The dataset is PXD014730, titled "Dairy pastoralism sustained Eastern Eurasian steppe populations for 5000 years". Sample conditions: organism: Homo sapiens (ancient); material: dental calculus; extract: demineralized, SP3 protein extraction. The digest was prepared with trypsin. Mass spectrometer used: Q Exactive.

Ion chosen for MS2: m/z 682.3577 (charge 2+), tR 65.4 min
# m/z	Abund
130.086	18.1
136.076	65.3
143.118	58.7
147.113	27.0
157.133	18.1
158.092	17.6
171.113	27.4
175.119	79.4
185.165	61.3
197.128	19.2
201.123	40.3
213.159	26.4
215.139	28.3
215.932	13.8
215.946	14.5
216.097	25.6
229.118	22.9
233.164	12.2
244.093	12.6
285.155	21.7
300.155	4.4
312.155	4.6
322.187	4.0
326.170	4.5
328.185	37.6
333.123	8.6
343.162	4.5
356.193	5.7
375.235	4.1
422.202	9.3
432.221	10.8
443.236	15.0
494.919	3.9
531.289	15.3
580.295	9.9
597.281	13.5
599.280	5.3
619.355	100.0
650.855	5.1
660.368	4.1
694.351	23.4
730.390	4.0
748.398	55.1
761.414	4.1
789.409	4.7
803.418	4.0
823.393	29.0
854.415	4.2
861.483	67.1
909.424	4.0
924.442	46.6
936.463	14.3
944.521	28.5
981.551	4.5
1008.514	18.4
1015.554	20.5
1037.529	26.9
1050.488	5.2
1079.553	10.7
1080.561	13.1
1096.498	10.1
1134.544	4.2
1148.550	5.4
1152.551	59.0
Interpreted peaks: 619.355 [y5], 175.119 [y1], 861.483 [y7], 143.118 [a2], 748.398 [y6], 944.521 [y8-CH4SO], 171.113 [b2], 285.155 [b3], 1015.554 [y9-CH4SO], 1008.514 [y8], 158.092 [y1-NH3], 1080.561 [y9 isotope], 1079.553 [y9], 333.123 [NAM[Oxidation] internal], 356.193 [b4], 599.280 [b6-NH3], 375.235 [y3], 730.390 [y6-H2O]
Best candidate: GLNAM[Oxidation]IEPFISR
Estimated confidence: 99%
Elemental formula: C60H98N16O18S; Calculated mass: 1362.6966 Da; Error: +3.1 ppm; Bond coverage: 8 of 11; Precursor neutral mass: 1362.701 Da